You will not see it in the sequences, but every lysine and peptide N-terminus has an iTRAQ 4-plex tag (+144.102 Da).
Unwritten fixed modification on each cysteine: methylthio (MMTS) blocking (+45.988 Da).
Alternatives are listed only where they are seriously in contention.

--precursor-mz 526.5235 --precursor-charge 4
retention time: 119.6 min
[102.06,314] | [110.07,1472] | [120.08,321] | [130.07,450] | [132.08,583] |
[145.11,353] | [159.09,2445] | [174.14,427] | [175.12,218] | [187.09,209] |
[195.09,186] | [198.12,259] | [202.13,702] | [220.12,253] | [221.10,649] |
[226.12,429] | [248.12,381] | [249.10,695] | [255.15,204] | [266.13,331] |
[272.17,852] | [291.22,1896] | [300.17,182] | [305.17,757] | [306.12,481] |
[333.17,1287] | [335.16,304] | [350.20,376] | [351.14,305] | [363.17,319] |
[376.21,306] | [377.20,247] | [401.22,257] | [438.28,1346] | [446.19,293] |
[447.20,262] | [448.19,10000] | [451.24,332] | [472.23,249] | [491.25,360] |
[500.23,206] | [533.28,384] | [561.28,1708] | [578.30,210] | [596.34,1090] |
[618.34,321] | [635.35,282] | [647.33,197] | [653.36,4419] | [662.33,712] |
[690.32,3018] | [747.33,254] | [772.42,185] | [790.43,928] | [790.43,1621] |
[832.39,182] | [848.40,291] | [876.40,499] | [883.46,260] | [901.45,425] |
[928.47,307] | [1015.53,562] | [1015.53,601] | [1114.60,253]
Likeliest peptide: GMDIEWIVPQHGASFK, 0.99
Chemical formula: C91[13C]6H147N23[15N]2O25S
Share of listed intensity explained: 74%
Observed mass: 2102.065 Da
Residues whose order the peaks leave open: P9-Q10, A13-S14
Peak assignments:
b3 448.19
y5 653.36
b5 690.32
Imm-W 159.09
y1 291.22
b4 561.28
y6 790.43
Imm-H 110.07
y2 438.28
b2 333.17
y4 596.34
internal-WI-CO 272.17
a2 305.17
b1 202.13
y8 1015.53
b6 876.40
internal-PQ 226.12
a1 174.14
y7-NH3 901.45
y7-NH3++ 451.24
Imm-F 120.08
a6 848.40
y5-H2O 635.35
internal-PQ-CO 198.12
y9 1114.60
y6-H2O 772.42
internal-WI 300.17

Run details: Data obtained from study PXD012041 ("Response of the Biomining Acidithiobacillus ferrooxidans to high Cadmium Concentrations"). The sample was sourced from Acidithiobacillus ferrooxidans ATCC 53993. Recorded for this sample: strain: ATCC 53993; material: cells; itraq mix: control (114), adapted to 100 mM CdSO4 (115), 60 min shock in 75 mM CdSO4 (116). The digest was prepared with trypsin. MS/MS acquired on TripleTOF 5600.